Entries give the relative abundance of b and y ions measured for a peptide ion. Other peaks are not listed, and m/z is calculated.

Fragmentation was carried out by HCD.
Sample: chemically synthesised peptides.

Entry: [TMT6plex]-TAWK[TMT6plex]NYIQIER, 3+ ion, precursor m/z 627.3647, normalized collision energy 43
175.119 1.000 (y1)
304.162 0.110 (y2)
331.218 0.310 (b1)
402.255 0.320 (b2)
417.246 0.080 (y3)
473.300 0.270 (b4 2+)
530.321 0.640 (b5 2+)
545.304 0.130 (y4)
588.334 0.120 (b3)
611.853 0.450 (b6 2+)
646.880 0.040 (y8 2+)
658.388 0.120 (y5)
668.395 0.170 (b7 2+)
732.424 0.120 (b8 2+)
739.919 0.050 (y9 2+)
775.438 0.060 (y10 2+)
821.452 0.090 (y6)
853.488 0.050 (b10 2+)
935.495 0.110 (y7)
1292.752 0.020 (y8)
1549.869 0.010 (y10)

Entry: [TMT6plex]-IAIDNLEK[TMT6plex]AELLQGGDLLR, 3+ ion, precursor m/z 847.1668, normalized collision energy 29
343.254 0.500 (b1)
401.287 1.000 (y3)
642.402 0.500 (b4)
778.458 0.500 (b10 2+)
835.000 0.500 (b11 2+)
949.549 1.000 (y15 2+)
1070.107 1.000 (b16 2+)
1099.123 1.000 (y18 2+)

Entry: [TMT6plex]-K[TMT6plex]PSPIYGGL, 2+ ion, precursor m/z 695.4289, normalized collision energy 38
132.102 0.090 (y1)
189.123 0.120 (y2)
246.145 0.070 (y3)
409.208 0.090 (y4)
434.786 0.080 (b4 2+)
491.328 1.000 (b5 2+)
572.860 0.370 (b6 2+)
587.428 0.310 (b1)
601.371 0.240 (b7 2+)
619.345 0.070 (y6)
629.882 0.140 (b8 2+)
771.513 0.050 (b3)
803.430 0.050 (y8)
981.650 0.070 (b5)
1144.713 0.010 (b6)

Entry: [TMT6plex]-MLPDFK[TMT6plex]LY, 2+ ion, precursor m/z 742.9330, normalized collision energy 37
182.081 0.033 (y1)
361.211 0.820 (b1)
474.295 0.688 (b2)
571.348 0.049 (b3)
595.854 0.279 (b6 2+)
652.396 0.262 (b7 2+)
686.374 0.492 (b4)
799.492 0.623 (y4)
833.443 0.098 (b5)
914.518 0.098 (y5)
1011.571 1.000 (y6)
1124.655 0.246 (y7)

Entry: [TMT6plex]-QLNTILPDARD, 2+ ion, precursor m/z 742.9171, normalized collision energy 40
290.146 0.030 (y2)
358.229 0.350 (b1)
361.183 1.000 (y3)
471.313 0.120 (b2)
476.210 0.010 (y4)
573.263 0.070 (y5)
585.356 0.150 (b3)
676.398 0.020 (b10 2+)
686.403 0.260 (b4)
799.488 0.170 (b5)
900.479 0.030 (y8)
912.572 0.100 (b6)
1014.521 0.040 (y9)
1124.651 0.050 (b8)
1127.605 0.050 (y10)